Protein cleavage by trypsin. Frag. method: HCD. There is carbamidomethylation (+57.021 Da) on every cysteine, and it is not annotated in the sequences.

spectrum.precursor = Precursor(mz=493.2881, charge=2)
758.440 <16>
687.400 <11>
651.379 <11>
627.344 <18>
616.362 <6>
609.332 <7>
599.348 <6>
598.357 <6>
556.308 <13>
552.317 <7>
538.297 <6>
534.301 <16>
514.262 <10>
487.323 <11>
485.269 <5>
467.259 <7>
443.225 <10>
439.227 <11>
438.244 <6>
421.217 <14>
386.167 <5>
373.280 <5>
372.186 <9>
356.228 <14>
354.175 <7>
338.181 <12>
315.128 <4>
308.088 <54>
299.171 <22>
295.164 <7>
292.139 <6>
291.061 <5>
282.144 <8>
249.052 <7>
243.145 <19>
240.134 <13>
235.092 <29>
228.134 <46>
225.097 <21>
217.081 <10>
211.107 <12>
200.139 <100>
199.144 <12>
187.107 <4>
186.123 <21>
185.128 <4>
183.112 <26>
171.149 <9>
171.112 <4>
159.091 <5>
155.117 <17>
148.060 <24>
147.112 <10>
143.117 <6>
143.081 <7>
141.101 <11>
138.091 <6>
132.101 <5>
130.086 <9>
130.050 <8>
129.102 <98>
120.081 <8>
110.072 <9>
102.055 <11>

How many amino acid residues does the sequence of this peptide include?
Residue count: 10.

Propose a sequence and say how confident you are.
NLAAEGGKIL
Estimated confidence: almost certain, 99%

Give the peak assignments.
200.139 a2 | 228.134 b2 | 299.171 b3 | 243.145 int GGK | 758.440 y8 | 356.228 int GGKI | 211.107 b2-NH3 | 102.055 E immonium | 487.323 y5 | 687.400 y7 | 372.186 int EGGK | 282.144 b3-NH3 | 598.357 y6-H2O | 616.362 y6 | 132.101 y1 | 373.280 y3 | 315.128 int AEGG